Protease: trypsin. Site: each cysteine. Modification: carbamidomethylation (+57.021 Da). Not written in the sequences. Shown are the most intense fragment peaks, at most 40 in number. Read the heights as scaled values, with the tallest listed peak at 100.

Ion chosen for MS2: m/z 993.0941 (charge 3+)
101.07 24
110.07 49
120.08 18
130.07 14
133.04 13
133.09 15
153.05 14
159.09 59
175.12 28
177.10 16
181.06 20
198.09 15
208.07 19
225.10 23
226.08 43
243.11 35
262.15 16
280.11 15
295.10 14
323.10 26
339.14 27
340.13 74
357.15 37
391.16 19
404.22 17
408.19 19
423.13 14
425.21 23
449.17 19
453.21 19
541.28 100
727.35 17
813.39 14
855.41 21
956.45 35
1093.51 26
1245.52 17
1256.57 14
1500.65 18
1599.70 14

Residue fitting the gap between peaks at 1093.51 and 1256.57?
Between the peaks lies a gap of 163.06, matching tyrosine (Y), for which the residue mass is 163.06.

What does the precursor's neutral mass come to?
It comes to 2976.260 Da, via (m/z − 1.00728) × 3.

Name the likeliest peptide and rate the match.
QNNICFDNWWVDEYHTQADHSAAR
Confidence: secure

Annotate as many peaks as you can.
101.07 → a1
110.07 → immonium H
120.08 → immonium F
133.04 → immonium C(cam)
159.09 → immonium W
175.12 → y1
225.10 → b2-H2O
226.08 → b2-NH3
243.11 → b2
339.14 → b3-H2O
340.13 → b3-NH3
357.15 → b3
404.22 → y4
423.13 → int(CFD)
453.21 → b4-NH3
541.28 → y5
727.35 → y7
855.41 → y8
956.45 → y9
1093.51 → y10
1245.52 → y20-H2O++
1256.57 → y11
1500.65 → y13
1599.70 → y14

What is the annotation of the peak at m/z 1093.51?
The m/z 1093.51 peak is y10, meaning the last 10 residues (HTQADHSAAR), charge 1+.

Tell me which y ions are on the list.
y1, y4, y5, y7, y8, y9, y10, y11, y13 and y14.

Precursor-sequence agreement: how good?
Calculated m/z 993.0951 implies an error of -1.0 ppm.